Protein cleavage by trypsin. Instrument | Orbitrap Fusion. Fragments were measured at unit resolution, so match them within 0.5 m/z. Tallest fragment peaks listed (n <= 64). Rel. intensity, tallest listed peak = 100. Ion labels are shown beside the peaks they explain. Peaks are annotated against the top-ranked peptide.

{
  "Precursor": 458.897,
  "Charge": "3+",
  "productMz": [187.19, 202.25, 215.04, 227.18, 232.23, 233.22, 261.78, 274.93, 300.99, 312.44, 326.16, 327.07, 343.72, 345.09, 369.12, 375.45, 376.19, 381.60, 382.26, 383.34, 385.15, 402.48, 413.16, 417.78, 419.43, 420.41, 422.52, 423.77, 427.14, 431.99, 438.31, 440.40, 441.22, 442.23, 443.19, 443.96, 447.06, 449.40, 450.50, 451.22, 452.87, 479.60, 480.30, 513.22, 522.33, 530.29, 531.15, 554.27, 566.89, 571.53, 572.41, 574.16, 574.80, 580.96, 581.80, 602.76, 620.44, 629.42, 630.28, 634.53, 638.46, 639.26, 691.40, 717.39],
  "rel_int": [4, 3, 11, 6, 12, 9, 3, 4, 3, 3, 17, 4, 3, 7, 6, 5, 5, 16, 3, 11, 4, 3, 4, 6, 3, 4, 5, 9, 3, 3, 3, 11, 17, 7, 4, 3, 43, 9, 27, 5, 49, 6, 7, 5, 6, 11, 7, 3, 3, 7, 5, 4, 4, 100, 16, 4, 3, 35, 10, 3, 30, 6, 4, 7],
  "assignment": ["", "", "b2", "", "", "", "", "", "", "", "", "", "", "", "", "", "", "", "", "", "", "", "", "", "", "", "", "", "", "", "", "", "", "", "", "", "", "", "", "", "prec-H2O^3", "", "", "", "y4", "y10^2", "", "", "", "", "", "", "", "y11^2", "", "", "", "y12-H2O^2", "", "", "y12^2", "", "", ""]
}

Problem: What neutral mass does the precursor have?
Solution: (m/z − 1.00728) × 3 = 1373.669 Da.

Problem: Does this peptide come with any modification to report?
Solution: None to report.

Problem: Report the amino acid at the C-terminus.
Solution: R, that is, arginine.

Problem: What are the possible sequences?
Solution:
1. VDTTGHGGQFSLR | 99%